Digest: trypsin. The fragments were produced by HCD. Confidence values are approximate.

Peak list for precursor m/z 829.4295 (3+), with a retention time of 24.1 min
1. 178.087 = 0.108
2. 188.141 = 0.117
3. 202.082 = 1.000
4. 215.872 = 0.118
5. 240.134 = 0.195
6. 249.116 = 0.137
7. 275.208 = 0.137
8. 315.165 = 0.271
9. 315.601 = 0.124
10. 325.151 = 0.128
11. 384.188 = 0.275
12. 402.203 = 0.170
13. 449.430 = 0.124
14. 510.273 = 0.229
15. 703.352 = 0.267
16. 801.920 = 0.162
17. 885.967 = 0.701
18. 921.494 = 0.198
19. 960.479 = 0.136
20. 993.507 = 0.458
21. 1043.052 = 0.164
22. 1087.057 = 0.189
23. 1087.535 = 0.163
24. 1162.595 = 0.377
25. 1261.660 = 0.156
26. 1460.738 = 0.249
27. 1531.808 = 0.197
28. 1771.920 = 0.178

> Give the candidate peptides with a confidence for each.
1. SNLSVGSAPAAAAQVTTEKPSEDKK | 99%

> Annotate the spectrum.
202.082	b2
240.134	int APA
275.208	y2
315.165	b3
384.188	b4-18
402.203	b4
703.352	y6
801.920	y15(2+)
885.967	y17(2+)
921.494	y18(2+)
993.507	y20(2+)
1043.052	y21(2+)
1162.595	y10
1261.660	y11
1460.738	y13
1531.808	y14

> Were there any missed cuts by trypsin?
The count is 1, after K24.

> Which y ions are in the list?
y2, y6, y10, y11, y13, y14, y15, y17, y18, y20 and y21.

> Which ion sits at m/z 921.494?
Peak m/z 921.494 -> y18(2+): the last 18 residues (APAAAAQVTTEKPSEDKK), charge 2+.